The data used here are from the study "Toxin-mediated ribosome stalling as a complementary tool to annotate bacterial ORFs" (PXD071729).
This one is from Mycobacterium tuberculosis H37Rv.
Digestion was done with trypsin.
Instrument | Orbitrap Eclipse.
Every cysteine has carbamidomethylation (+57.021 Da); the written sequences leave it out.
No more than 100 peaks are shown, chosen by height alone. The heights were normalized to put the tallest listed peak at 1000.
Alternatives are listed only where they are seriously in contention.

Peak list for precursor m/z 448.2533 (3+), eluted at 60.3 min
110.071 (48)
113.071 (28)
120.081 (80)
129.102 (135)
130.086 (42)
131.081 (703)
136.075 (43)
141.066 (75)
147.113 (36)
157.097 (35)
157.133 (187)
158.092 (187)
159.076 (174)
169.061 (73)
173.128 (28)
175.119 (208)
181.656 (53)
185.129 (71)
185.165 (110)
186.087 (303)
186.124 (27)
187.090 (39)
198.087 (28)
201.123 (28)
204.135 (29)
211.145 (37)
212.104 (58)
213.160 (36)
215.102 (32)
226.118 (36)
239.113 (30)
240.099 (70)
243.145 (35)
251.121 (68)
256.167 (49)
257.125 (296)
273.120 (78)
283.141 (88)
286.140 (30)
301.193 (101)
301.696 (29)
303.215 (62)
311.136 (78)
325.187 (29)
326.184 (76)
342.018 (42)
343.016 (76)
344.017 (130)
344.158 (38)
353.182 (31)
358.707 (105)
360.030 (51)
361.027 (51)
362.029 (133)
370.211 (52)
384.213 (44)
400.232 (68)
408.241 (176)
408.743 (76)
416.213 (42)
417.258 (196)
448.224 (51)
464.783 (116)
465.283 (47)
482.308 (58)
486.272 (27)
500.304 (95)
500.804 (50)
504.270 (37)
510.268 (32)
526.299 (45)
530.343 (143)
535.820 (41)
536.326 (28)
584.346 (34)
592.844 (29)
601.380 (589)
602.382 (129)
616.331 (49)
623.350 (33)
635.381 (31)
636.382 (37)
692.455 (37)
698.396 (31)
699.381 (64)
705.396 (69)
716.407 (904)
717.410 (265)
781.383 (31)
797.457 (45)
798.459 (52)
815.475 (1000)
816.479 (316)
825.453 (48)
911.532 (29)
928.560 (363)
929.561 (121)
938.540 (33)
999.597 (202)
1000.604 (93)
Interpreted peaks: 815.48 [y7], 716.41 [y6], 131.08 [a2], 601.38 [y5], 928.56 [y8], 816.48 [y7 M+1], 186.09 [AN internal], 257.13 [ANA internal], 717.41 [y6 M+1], 175.12 [y1], 999.60 [y9], 417.26 [y3], 157.13 [AI-CO internal], 158.09 [y1-NH3], 408.24 [y7(2+)], 159.08 [b2], 530.34 [y4], 602.38 [y5 M+1], 929.56 [y8 M+1], 464.78 [y8(2+)], 185.17 [IV-CO internal], 358.71 [y6(2+)], 301.19 [y5(2+)], 500.30 [y9(2+)], 1000.60 [y9 M+1], 273.12 [b3], 408.74 [y7(2+) M+1], 141.07 [b2-H2O], 185.13 [AI internal], 400.23 [y3-NH3], 699.38 [y6-NH3], 303.22 [y2], 370.21 [NAAI internal], 500.80 [y9(2+) M+1], 256.17 [AAI internal], 465.28 [y8(2+) M+1], 535.82 [y10(2+)], 187.09 [AN internal M+1], 344.16 [b4], 213.16 [IV internal], 243.15 [NK internal], 215.10 [VD internal], 510.27 [b6-H2O], 698.40 [y6-H2O], 286.14 [VDA internal], 592.84 [y11(2+)], 301.70 [y5(2+) M+1], 911.53 [y8-NH3], 536.33 [y10(2+) M+1]
Proposed peptide: SANAAIVDAINKR
Estimated probability: 99%
Molecular formula: C56H99N19O19
Calculated monoisotopic mass: 1341.7365 Da
Precursor error: +1.2 ppm
Bond coverage: 11 of 12
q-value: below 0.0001
Protein match: Probable antitoxin MazE4 (mazE4, P9WJ91)
Residues: 41-53
Species: Mycobacterium tuberculosis